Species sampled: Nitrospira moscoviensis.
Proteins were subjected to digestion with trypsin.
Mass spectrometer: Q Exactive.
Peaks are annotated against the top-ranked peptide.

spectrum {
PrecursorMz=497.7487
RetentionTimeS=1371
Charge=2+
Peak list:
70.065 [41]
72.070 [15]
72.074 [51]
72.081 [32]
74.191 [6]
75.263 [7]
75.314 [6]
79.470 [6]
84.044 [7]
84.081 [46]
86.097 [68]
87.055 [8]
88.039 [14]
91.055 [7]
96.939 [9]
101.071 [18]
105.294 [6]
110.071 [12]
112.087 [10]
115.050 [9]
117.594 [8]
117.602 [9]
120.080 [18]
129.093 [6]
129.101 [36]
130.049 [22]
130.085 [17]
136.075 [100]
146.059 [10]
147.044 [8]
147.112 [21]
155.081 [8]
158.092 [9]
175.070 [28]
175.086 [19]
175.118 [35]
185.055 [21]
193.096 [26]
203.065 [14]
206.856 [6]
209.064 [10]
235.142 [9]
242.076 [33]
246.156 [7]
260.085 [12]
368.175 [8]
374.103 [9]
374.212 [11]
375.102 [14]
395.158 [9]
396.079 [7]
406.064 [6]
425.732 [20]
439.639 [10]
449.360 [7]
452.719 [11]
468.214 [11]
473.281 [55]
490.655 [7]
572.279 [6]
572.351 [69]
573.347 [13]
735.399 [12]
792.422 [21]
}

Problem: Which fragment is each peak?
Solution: imm. V 72.081, imm. Q-NH3 84.044, a1 88.039, imm. Q 101.071, imm. R-NH3 112.087, imm. Y 136.075, y1-NH3 158.092, a2 175.070, y1 175.118, b2-H2O 185.055, b2 203.065, b3-H2O 242.076, y2 246.156, b3 260.085, y3 374.212, y4 473.281, y5 572.351, y6 735.399, y7 792.422

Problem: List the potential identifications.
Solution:
1. DSGYVVQAR [near certain]

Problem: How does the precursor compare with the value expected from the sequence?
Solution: Calculation gives m/z 497.7513, hence an error of -5.1 ppm.

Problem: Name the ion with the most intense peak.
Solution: mz=136.075; ion=imm. Y; description=the immonium ion of tyrosine

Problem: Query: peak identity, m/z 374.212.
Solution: For m/z 374.212, the assignment is y3: the last 3 residues (QAR), charge 1+.